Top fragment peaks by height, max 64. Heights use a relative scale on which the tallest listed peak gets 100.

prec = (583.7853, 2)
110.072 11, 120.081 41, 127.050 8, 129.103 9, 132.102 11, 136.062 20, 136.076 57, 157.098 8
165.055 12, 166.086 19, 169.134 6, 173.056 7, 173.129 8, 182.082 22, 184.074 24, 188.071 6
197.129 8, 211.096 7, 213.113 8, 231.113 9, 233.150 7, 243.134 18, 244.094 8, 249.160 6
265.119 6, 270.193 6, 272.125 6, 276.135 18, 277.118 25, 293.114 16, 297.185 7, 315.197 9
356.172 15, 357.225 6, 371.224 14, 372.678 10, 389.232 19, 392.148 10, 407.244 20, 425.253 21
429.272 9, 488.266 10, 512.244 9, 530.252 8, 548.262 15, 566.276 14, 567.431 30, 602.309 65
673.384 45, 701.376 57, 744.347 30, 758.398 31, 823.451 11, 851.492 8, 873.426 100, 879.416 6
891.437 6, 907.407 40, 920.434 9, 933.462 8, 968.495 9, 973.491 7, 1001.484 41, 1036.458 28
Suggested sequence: RLSMNVGDQF, 99%
Mods: none; Chemical formula: C49H79N15O16S; Precursor error: +0.9 ppm; Bonds covered: 8 of 9; From protein: Nucleus accumbens-associated protein 1 (NACC1, Q96RE7); Organism: Homo sapiens; Observed mass: 1165.556 Da; Residues whose order the peaks leave open: R1-L2
Identified fragments: y1 (166.086) | b2 (270.193) | b3 (357.225) | b4 (488.266) | b5 (602.309) | b6 (701.376) | b7 (758.398) | b8 (873.426) | b9 (1001.484) | y2-18 (276.135) | y2-17 (277.118) | y3-17 (392.148) | a6 (673.384) | a9 (973.491) | VGD internal (272.125) | imm F (120.081)

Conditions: The origin of the sample is Homo sapiens. Experimental condition: material: primary tumor tissue (colon); clinical group: gastrointestinal stromal tumor; extract: HLA class I peptides (W6/32 immunoprecipitation). The peptides were measured without protease digestion. Run on Orbitrap Ascend.